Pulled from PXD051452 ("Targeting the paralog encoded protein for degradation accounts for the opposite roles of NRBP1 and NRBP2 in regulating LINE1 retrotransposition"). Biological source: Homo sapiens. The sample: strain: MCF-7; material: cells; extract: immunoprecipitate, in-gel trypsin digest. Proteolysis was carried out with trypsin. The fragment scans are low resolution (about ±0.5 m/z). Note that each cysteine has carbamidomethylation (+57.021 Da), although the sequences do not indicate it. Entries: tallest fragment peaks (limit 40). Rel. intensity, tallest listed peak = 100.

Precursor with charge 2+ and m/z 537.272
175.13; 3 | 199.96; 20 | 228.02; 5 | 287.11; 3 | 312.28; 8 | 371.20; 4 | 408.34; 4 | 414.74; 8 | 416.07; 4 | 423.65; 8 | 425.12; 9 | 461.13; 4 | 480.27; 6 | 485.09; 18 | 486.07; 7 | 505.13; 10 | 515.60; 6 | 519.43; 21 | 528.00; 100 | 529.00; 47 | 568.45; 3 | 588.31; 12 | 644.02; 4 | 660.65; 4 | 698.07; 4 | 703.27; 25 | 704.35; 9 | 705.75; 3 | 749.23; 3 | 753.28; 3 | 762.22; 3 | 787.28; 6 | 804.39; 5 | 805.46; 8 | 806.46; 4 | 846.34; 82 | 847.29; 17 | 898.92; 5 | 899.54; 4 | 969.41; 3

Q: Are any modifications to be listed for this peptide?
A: Yes. What should be reported: methylation on E3.

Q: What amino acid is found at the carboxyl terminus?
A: That is arginine (R).

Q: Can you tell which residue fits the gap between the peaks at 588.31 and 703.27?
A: The gap amounts to 114.96; the matching residue is aspartate (D) at residue mass 115.03.

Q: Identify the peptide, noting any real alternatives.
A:
1) NIE[Methyl]DYIHR (90%)

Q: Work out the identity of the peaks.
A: 175.13 [y1]; 199.96 [a2]; 228.02 [b2]; 312.28 [y2]; 371.20 [b3]; 423.65 [y6++]; 425.12 [y3]; 480.27 [y7++]; 528.00 [parent-H2O++]; 588.31 [y4]; 703.27 [y5]; 704.35 [y5 isotope]; 762.22 [b6]; 846.34 [y6]; 847.29 [y6 isotope]; 899.54 [b7]

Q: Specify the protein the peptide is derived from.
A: Probable ATP-dependent RNA helicase DDX23 (DDX23, Q9BUQ8), residues 744 to 751.

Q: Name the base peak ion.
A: Assignment for m/z 528.00: parent-H2O++, i.e. the whole peptide after loss of water.

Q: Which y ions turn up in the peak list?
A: y1, y2, y3, y4, y5, y6 and y7.

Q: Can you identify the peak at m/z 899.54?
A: Ion: b7. m/z: 899.54. Corresponds to the first 7 residues (NIEDYIH), charge 1+.